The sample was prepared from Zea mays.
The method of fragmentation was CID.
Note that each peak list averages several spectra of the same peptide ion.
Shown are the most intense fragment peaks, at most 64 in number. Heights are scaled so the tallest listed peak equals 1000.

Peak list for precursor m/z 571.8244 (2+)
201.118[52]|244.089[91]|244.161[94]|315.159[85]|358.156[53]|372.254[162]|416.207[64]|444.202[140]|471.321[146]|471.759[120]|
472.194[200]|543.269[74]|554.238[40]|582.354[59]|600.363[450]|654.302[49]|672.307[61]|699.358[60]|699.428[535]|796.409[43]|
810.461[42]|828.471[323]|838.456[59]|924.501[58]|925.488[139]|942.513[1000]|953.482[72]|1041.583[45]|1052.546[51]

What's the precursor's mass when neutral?
Applying (m/z − 1.00728) × 2 yields 1141.634 Da.

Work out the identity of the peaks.
201.12  b2
244.09  int(NE)
244.16  y2
315.16  b3
358.16  int(EVE)
372.25  y3
416.21  a4
444.20  b4
471.32  y4
471.76  y8++
472.19  int(NEVE)
543.27  b5
582.35  y5-H2O
600.36  y5
654.30  b6-H2O
672.31  b6
699.43  y6
810.46  y7-H2O
828.47  y7
924.50  y8-H2O
925.49  y8-NH3
942.51  y8
1041.58  y9

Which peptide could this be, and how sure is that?
TVNEVEVKPK, probability 99%

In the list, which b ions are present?
b2, b3, b4, b5 and b6.